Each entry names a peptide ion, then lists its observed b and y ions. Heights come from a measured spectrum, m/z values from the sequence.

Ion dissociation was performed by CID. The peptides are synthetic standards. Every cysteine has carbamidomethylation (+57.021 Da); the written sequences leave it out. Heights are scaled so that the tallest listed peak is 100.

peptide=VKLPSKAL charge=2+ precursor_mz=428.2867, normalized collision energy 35
mz 132.102 intens 1 "y1+"; mz 203.139 intens 3 "y2+"; mz 228.171 intens 48 "b2+"
mz 314.705 intens 2 "y6++"; mz 331.234 intens 2 "y3+"; mz 341.255 intens 33 "b3+"
mz 362.739 intens 12 "b7++"; mz 378.753 intens 15 "y7++"; mz 418.266 intens 2 "y4+"
mz 515.319 intens 93 "y5+"; mz 628.403 intens 100 "y6+"; mz 653.434 intens 6 "b6+"
mz 724.472 intens 3 "b7+"; mz 756.498 intens 1 "y7+"

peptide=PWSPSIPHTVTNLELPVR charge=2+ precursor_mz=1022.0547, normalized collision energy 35
mz 371.240 intens 11 "y3+"; mz 484.324 intens 7 "y4+"; mz 555.256 intens 1 "b5+"
mz 613.367 intens 4 "y5+"; mz 668.340 intens 11 "b6+"; mz 688.388 intens 12 "y12++"
mz 726.451 intens 3 "y6+"; mz 744.930 intens 2 "y13++"; mz 765.393 intens 1 "b7+"
mz 788.446 intens 1 "y14++"; mz 836.973 intens 31 "y15++"; mz 840.494 intens 3 "y7+"
mz 880.489 intens 24 "y16++"; mz 885.465 intens 1 "b16++"; mz 902.452 intens 3 "b8+"
mz 941.541 intens 11 "y8+"; mz 973.528 intens 1 "y17++"; mz 1003.500 intens 3 "b9+"
mz 1040.610 intens 6 "y9+"; mz 1102.568 intens 4 "b10+"; mz 1141.658 intens 6 "y10+"
mz 1278.716 intens 3 "y11+"; mz 1317.659 intens 1 "b12+"; mz 1375.769 intens 100 "y12+"
mz 1430.743 intens 2 "b13+"; mz 1488.853 intens 3 "y13+"; mz 1559.785 intens 4 "b14+"
mz 1672.938 intens 10 "y15+"; mz 1759.970 intens 1 "y16+"; mz 1868.990 intens 2 "b17+"

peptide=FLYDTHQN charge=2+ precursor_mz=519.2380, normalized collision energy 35
mz 261.160 intens 31 "b2+"; mz 389.162 intens 6 "y6++"; mz 398.178 intens 2 "y3+"
mz 424.223 intens 5 "b3+"; mz 445.704 intens 2 "y7++"; mz 453.211 intens 3 "b7++"
mz 499.226 intens 8 "y4+"; mz 539.250 intens 3 "b4+"; mz 614.253 intens 15 "y5+"
mz 640.298 intens 1 "b5+"; mz 777.357 intens 100 "b6+"; mz 890.400 intens 2 "y7+"
mz 905.415 intens 2 "b7+"

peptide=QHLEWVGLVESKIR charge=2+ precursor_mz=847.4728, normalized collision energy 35
mz 288.203 intens 1 "y2+"; mz 379.209 intens 1 "b3+"; mz 416.298 intens 1 "y3+"
mz 500.811 intens 2 "y9++"; mz 503.330 intens 9 "y4+"; mz 508.251 intens 2 "b4+"
mz 593.851 intens 1 "y10++"; mz 632.373 intens 7 "y5+"; mz 658.372 intens 3 "y11++"
mz 694.331 intens 4 "b5+"; mz 703.875 intens 2 "b12++"; mz 714.914 intens 4 "y12++"
mz 731.441 intens 9 "y6+"; mz 760.417 intens 2 "b13++"; mz 783.444 intens 100 "y13++"
mz 793.399 intens 10 "b6+"; mz 901.547 intens 25 "y8+"; mz 963.505 intens 2 "b8+"
mz 1000.615 intens 11 "y9+"; mz 1062.573 intens 2 "b9+"; mz 1186.694 intens 11 "y10+"
mz 1191.616 intens 1 "b10+"; mz 1315.737 intens 7 "y11+"; mz 1428.821 intens 5 "y12+"
mz 1519.827 intens 1 "b13+"

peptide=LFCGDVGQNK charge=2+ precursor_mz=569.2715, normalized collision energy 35
mz 261.160 intens 23 "b2+"; mz 389.214 intens 2 "y3+"; mz 421.190 intens 21 "b3+"
mz 446.236 intens 26 "y4+"; mz 478.212 intens 2 "b4+"; mz 512.729 intens 26 "y9++"
mz 545.304 intens 18 "y5+"; mz 593.239 intens 8 "b5+"; mz 660.331 intens 7 "y6+"
mz 692.307 intens 13 "b6+"; mz 717.353 intens 47 "y7+"; mz 749.329 intens 2 "b7+"
mz 877.383 intens 100 "y8+"; mz 991.430 intens 4 "b9+"; mz 1024.452 intens 3 "y9+"